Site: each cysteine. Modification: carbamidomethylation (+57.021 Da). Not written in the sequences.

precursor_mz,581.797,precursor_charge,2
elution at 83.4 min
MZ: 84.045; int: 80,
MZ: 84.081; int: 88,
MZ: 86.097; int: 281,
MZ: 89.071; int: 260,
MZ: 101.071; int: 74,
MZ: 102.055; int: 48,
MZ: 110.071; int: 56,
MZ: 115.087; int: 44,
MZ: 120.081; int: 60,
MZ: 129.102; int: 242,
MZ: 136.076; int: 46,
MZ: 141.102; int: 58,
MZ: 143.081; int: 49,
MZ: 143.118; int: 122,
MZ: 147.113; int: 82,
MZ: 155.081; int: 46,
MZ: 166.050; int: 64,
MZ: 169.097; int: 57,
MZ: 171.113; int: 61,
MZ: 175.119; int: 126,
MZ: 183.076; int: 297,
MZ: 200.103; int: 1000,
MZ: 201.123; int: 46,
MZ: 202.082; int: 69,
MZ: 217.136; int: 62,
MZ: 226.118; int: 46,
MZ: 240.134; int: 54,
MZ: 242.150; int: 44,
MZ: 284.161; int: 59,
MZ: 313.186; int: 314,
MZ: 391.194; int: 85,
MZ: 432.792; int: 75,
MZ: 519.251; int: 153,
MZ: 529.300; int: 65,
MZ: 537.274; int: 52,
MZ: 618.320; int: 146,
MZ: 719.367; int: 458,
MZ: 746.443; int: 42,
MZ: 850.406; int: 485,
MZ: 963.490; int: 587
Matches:
* AQLMTVQSER - 99%
Chemical formula: C47H83N15O17S; Calculated mass: 1161.5812 Da; Matched intensity: 70%; Bonds covered: 7 of 9; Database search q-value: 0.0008; Order taken from the database: A1-Q2, S8-E9
Annotated peaks:
| m/z | ion |
|---|---|
| 175.119 | y1 |
| 391.194 | y3 |
| 519.251 | y4 |
| 618.320 | y5 |
| 719.367 | y6 |
| 850.406 | y7 |
| 963.490 | y8 |
| 200.103 | b2 |
| 313.186 | b3 |
| 537.274 | y9-H2O 2+ |
| 183.076 | b2-NH3 |
| 201.123 | internal-TV |
| 242.150 | internal-QL |
| 84.045 | immonium E-H2O |
| 86.097 | immonium L/I |
| 101.071 | immonium Q |
| 102.055 | immonium E |

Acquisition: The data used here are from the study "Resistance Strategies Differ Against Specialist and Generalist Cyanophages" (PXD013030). Sample details: organism: Synechococcus; treatment: cyanophage infection. Proteolysis: trypsin. How were the spectra acquired? On Q Exactive, using HCD.